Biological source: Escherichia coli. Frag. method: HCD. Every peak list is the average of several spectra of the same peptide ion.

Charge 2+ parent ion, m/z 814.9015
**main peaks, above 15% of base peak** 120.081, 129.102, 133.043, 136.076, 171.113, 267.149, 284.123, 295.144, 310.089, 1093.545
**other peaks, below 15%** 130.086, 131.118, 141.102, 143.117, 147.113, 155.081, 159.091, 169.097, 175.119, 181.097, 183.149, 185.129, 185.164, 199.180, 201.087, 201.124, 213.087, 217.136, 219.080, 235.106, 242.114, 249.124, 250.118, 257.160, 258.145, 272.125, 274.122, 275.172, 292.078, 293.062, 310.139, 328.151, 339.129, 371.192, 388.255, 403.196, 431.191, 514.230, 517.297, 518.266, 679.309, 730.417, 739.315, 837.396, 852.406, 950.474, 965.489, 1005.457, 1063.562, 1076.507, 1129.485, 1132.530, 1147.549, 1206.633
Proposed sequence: DMIQNHLLQILC(cam)M, probability 0.99
Chemical formula: C69H117N19O20S3
Bonds covered: 6 of 12
Organism: Escherichia coli
Stretches of unproven order: D1-H6, C12-M13
Fragment assignments: 310.089 y2 | 739.315 b6 | 852.406 b7 | 965.489 b8 | 1093.545 b9 | 1206.633 b10 | 292.078 y2-H2O | 1076.507 b9-NH3 | 219.080 a2 | 133.043 imm. C(cam)